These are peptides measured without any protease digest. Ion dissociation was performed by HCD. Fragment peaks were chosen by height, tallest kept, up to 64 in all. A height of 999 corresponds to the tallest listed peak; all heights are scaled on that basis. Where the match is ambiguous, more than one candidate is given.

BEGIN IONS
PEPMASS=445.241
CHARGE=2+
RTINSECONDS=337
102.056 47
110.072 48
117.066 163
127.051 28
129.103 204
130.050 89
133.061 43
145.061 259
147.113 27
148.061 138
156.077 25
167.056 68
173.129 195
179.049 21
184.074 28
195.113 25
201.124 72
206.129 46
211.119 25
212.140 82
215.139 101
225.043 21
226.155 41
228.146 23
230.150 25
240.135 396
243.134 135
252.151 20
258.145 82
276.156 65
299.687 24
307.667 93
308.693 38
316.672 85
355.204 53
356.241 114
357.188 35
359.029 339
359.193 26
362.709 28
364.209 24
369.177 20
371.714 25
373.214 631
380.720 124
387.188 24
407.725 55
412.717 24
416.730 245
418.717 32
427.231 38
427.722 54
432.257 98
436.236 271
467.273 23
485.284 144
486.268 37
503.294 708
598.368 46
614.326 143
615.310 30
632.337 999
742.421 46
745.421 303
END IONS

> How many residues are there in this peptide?
The peptide is 8 residues long.

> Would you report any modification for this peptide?
The answer is no.

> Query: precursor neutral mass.
Evaluating 2 × (m/z − 1.00728) gives 888.467 Da.

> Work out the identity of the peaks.
y1 at 148.061; y2 at 276.156; y3 at 432.257; y4 at 503.294; y4^2 at 252.151; y5 at 632.337; y5^2 at 316.672; y6 at 745.421; y6^2 at 373.214; y7^2 at 416.730; b2 at 145.061; b3 at 258.145; b4 at 387.188; b6 at 614.326; b6^2 at 307.667; b7 at 742.421; b7^2 at 371.714; y1-H2O at 130.050; y4-H2O at 485.284; y4-NH3 at 486.268; y5-NH3 at 615.310; y6-H2O^2 at 364.209; y7-H2O^2 at 407.725; b2-H2O at 127.051; b3-H2O at 240.135; b4-H2O at 369.177; b7-H2O^2 at 362.709; a2 at 117.066; a3 at 230.150; a4 at 359.193; prec-H2O^2 at 436.236; internal SL-CO at 173.129; internal SL at 201.124; internal LE-CO at 215.139; internal AR at 228.146; internal LE at 243.134; internal ARK at 356.241; internal EAR at 357.188; imm(E) at 102.056

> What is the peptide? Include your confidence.
GSLEARKE
Posterior probability: 99%